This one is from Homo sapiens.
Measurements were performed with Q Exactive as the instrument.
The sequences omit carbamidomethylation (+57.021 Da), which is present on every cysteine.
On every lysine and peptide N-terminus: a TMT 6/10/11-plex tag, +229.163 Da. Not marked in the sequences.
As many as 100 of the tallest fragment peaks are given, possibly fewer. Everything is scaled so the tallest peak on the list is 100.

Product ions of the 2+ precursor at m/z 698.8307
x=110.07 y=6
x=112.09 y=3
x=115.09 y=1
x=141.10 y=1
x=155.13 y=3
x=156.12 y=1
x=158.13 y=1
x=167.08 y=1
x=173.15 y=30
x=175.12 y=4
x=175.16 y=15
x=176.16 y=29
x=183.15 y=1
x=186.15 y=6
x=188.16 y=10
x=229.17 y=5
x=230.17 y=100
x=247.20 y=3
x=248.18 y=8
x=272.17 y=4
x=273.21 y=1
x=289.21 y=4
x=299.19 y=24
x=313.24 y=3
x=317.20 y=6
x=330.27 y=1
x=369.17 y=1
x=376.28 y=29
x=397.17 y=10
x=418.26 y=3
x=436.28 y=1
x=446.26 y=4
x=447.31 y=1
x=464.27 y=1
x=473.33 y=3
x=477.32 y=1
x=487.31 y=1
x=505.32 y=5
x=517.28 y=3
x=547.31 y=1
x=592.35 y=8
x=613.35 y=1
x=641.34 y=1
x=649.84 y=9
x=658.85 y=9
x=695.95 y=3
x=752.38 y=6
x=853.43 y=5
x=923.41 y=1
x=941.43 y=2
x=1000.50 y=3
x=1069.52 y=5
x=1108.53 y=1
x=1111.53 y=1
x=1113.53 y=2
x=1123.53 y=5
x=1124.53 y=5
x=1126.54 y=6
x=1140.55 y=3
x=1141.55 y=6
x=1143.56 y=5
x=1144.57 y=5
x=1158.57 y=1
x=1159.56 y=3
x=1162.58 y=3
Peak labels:
mz,ion
376.28,y1
505.32,y2
592.35,y3
752.38,y4
853.43,y5
1000.50,y6
397.17,b1
487.31,y2-H2O
446.26,b2-H3PO4
547.31,b3-H3PO4
923.41,b6-H3PO4
369.17,a1
649.84,precursor-H3PO4^2+
230.17,whole tag
Proposed sequence: S(ph)FTCSEK (high, 98%)
Molecular formula: C51[13C]8H96N11[15N]2O21PS; Precursor mass error: -3.1 ppm; Share of listed intensity explained: 42%; Order not shown by the fragments: none